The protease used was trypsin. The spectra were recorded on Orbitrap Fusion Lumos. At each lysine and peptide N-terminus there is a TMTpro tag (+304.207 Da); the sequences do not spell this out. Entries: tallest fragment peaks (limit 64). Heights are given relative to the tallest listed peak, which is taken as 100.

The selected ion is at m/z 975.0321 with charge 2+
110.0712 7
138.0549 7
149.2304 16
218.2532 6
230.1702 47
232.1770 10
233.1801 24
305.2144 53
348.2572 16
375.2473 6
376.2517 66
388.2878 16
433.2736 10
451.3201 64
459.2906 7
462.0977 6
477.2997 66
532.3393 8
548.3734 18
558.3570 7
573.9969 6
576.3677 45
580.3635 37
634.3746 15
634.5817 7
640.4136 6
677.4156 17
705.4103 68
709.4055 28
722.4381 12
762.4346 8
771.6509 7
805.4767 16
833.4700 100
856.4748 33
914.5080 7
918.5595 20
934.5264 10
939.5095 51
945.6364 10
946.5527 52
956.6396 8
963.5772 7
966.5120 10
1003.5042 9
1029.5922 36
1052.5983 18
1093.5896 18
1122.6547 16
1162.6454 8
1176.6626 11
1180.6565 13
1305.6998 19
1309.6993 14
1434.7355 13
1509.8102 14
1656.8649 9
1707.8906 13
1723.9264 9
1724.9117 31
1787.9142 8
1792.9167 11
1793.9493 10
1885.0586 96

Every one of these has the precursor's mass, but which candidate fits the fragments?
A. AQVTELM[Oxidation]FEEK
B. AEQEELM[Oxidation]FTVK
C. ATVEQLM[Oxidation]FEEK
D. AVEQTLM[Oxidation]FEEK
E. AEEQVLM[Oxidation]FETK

C

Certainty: confident
Matched peaks:
- 305.2144: whole tag
- 348.2572: a1
- 376.2517: b1
- 451.3201: y1
- 459.2906: b2-H2O
- 477.2997: b2
- 548.3734: a3
- 558.3570: b3-H2O
- 576.3677: b3
- 580.3635: y2
- 677.4156: a4
- 705.4103: b4
- 709.4055: y3
- 805.4767: a5
- 833.4700: b5
- 856.4748: y4
- 918.5595: a6
- 939.5095: y5-CH4SO
- 946.5527: b6
- 966.5120: prec-NH3 2+
- 1003.5042: y5
- 1029.5922: b7-CH4SO
- 1052.5983: y6-CH4SO
- 1093.5896: b7
- 1176.6626: b8-CH4SO
- 1180.6565: y7-CH4SO
- 1305.6998: b9-CH4SO
- 1309.6993: y8-CH4SO
- 1434.7355: b10-CH4SO
- 1509.8102: y10-CH4SO